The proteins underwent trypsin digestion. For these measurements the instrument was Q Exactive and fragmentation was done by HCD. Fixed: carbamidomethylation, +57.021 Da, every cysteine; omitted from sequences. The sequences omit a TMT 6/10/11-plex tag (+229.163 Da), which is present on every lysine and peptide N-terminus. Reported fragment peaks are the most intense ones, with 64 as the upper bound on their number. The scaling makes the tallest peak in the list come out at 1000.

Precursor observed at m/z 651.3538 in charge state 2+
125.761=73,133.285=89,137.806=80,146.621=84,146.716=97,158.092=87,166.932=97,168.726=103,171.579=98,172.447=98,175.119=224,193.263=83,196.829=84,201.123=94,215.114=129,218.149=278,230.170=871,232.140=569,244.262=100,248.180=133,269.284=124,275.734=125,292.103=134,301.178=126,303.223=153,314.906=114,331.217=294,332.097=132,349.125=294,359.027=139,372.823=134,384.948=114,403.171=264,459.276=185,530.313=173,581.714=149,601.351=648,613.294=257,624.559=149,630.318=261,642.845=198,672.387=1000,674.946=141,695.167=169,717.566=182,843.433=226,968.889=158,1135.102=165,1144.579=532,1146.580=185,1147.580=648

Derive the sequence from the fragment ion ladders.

Precursor m/z 651.3538 at 2+ works out to 1300.693 Da neutral mass.

y ladder as read from the C-terminus, with water plus a proton (19.018) as the base:
y1 175.119: +156.101 = R
y2 232.140: +57.021 = G
y ion 630.318: +398.178 = an open gap
y ion 843.433: +213.115 = a gap (could be G + R, or N + V, in either order)
What remains between the final y ion and the whole peptide (MH+)? 458.27 = a gap (could be Q + T, after taking off the terminal +229.16, in either order)

b ions: N-terminus first, starting mass one proton (1.007):
b1 331.217: +330.210 = T with the terminal +229.16
b2 459.276: +128.059 = Q
b3 530.313: +71.037 = A
b4 601.351: +71.038 = A
b5 672.387: +71.036 = A

The steps fix TQAAA[398.178 Da]GR, where a mass stands for residues that they leave open.

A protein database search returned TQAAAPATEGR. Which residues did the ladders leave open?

398.178 Da is PATE, whose residues add up to 398.180.
The peptide's calculated mass is 1300.694 Da.

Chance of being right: 99%
Annotated peaks: y1 (175.12), y2 (232.14), y6 (630.32), y9 (843.43), b1 (331.22), b2 (459.28), b3 (530.31), b4 (601.35), b5 (672.39), y1-17 (158.09), y2-17 (215.11), y6-17 (613.29), a1 (303.22), prec-17^2 (642.85), intact tag (230.17)